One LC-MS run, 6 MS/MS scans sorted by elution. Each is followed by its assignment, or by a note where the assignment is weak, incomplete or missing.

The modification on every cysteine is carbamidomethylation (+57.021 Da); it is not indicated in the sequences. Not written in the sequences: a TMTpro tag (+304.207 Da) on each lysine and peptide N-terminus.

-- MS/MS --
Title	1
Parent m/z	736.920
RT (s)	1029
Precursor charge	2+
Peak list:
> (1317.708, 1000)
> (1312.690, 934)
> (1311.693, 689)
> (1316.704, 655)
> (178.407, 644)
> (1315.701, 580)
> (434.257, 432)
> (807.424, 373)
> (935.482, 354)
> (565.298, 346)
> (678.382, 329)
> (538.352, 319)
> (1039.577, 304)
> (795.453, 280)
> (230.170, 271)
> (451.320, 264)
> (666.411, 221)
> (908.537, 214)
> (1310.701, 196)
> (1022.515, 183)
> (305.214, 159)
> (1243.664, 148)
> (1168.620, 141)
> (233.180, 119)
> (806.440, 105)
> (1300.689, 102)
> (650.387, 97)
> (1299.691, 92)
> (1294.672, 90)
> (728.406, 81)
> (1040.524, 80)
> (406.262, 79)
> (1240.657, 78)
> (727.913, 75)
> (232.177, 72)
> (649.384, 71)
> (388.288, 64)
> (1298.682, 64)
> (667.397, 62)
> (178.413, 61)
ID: EMLQ[+0.9840]QSK
Probability: 80%
Runners-up: EMLQQ[+0.9840]SK - 15%
Observed mass: 1471.825 Da
Peak annotations (first sequence):
434.257,b1+
807.424,b4+
935.482,b5+
565.298,b2+
678.382,b3+
538.352,y2+
1039.577,y6+
795.453,y4+
451.320,y1+
666.411,y3+
908.537,y5+
1022.515,b6+
305.214,tag ion
650.387,a3+
728.406,prec-NH3++
406.262,a1+
727.913,prec-H2O++
649.384,y3-NH3+

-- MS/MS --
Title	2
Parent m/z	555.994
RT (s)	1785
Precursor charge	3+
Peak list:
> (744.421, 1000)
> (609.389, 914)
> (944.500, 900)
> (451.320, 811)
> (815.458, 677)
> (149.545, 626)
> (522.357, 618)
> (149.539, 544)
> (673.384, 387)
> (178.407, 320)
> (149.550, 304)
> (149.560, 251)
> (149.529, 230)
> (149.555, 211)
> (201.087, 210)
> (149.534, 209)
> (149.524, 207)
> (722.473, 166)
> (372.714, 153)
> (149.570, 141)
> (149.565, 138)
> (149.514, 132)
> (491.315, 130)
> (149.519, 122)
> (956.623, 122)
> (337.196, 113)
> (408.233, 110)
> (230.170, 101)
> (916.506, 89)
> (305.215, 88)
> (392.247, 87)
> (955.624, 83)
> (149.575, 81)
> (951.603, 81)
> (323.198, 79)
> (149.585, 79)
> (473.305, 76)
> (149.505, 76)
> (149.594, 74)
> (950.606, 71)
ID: SVE[-18.0106]AAAELSAK
Probability: 85%
Runners-up: something unlisted - 15%
Modifications: dehydration on E3
Monoisotopic mass: 1664.9594 Da
Cleavages seen: 9 of 10
Organism: Homo sapiens
Observed mass: 1664.960 Da
Peak annotations:
744.421,b5+
609.389,y3+
944.500,b7+
451.320,y1+
815.458,b6+
522.357,y2+
673.384,b4+
201.087,internal AE
722.473,y4+
491.315,b2+
916.506,a7+
305.215,tag ion
392.247,b1+
473.305,b2-H2O+

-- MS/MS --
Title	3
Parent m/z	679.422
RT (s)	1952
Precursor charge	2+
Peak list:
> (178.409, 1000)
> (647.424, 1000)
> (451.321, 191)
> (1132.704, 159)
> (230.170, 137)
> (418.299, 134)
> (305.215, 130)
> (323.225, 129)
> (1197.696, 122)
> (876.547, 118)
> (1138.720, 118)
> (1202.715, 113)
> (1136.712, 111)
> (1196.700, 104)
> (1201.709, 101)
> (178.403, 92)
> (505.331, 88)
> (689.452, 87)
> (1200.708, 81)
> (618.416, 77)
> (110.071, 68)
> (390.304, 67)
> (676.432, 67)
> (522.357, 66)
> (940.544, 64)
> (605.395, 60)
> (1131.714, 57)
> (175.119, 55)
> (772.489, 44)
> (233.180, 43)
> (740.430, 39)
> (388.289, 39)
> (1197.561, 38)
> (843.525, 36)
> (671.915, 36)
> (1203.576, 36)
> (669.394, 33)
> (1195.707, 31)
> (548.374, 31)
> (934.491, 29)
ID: ISLAM[+15.9949]AK
Probability: 99%
Runners-up: none close
Modifications: oxidation on M5
Monoisotopic mass: 1356.8296 Da
Cleavages seen: 6 of 6
Organism: Homo sapiens
Observed mass: 1356.829 Da
Termini: one end was not made by the enzyme
Peak annotations:
647.424,prec-CH4SO++
451.321,y1+
418.299,b1+
305.215,tag ion
876.547,y6-CH4SO+
505.331,b2+
689.452,b4+
618.416,b3+
390.304,a1+
676.432,y4-CH4SO+
522.357,y2+
940.544,y6+
605.395,y3-CH4SO+
772.489,b5-CH4SO+
740.430,y4+
843.525,b6-CH4SO+
669.394,y3+

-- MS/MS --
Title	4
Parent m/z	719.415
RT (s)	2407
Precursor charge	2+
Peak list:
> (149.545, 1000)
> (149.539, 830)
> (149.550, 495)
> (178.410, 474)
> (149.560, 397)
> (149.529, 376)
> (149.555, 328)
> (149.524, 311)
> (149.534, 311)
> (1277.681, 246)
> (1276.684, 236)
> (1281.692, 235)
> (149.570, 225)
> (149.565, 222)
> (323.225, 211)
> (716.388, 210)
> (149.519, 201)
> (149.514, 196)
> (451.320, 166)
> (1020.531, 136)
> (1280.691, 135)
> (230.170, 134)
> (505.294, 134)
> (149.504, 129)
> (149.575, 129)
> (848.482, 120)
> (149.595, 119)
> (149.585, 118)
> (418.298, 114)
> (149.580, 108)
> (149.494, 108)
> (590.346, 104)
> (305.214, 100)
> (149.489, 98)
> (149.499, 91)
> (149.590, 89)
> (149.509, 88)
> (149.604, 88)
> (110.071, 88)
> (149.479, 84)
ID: IGN[+0.9840]SYFK
Probability: 35%
Runners-up: something unlisted - 65%
Observed mass: 1436.815 Da
Peak annotations:
451.320,y1+
1020.531,y6+
848.482,y4+
418.298,b1+
590.346,b3+
305.214,tag ion

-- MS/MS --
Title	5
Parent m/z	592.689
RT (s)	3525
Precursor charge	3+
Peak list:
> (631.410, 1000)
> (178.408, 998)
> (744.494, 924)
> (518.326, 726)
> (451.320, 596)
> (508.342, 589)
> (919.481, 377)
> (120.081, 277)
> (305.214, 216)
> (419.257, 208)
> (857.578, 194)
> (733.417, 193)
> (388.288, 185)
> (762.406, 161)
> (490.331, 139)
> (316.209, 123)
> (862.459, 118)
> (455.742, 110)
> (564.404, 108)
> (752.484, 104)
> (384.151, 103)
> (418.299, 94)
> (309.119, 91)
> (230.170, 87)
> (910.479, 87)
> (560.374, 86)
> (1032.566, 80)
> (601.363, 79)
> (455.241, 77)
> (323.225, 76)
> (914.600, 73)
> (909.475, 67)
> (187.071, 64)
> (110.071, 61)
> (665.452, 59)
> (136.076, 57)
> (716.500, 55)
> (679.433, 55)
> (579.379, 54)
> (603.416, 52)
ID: NVLLLGED[-18.0106]GAGK
Probability: 80%
Runners-up: something unlisted - 20%
Observed mass: 1775.045 Da
Peak annotations:
631.410,b3+
744.494,b4+
518.326,b2+
451.320,y1+
508.342,y2+
919.481,y7+
305.214,tag ion
419.257,b1+
857.578,b5+
733.417,y5+
490.331,a2+
862.459,y6+
1032.566,y8+
914.600,b6+
187.071,internal GE
716.500,a4+
579.379,y3+
603.416,a3+

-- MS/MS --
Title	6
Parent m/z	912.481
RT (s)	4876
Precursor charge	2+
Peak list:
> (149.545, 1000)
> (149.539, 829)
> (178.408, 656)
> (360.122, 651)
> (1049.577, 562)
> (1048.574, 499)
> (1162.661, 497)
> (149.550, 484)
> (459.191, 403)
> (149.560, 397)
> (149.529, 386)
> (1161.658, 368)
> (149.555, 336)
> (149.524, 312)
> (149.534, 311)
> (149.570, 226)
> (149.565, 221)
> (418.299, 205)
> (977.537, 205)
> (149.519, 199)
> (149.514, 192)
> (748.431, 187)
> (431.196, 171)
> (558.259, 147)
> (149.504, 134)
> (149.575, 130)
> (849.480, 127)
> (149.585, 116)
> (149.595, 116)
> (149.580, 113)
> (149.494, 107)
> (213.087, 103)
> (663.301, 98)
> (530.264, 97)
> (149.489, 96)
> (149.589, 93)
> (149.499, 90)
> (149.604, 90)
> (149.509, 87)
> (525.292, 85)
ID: ISGWTQALPDM[+15.9949]VVS
Probability: 85%
Runners-up: something unlisted - 15%
Modifications: oxidation on M11
Monoisotopic mass: 1822.9460 Da
Cleavages seen: 6 of 13
Organism: Homo sapiens
Observed mass: 1822.947 Da
Termini: one end was not made by the enzyme
Peak annotations:
1049.577,b7+ M+1
1048.574,b7+
1162.661,b8+ M+1
1161.658,b8+
418.299,b1+
977.537,b6+
748.431,b4+
849.480,b5+
663.301,y6+

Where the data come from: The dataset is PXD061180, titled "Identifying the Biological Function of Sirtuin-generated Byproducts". Sample: Homo sapiens. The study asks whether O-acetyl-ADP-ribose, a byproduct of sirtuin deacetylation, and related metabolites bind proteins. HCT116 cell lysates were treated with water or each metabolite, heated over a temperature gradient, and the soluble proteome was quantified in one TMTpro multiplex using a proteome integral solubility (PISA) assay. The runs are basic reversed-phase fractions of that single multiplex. Experimental condition: strain: HCT116; material: cell lysate; extract: soluble fraction after 48-58 °C heat gradient; multiplexed treatments: water control, O-acetyl-ADP-ribose, ADP-ribose, nicotinamide, NAD, AMP (1 mM each). The enzyme used for digestion was trypsin. Recorded with HCD fragmentation (instrument: Orbitrap Fusion Lumos).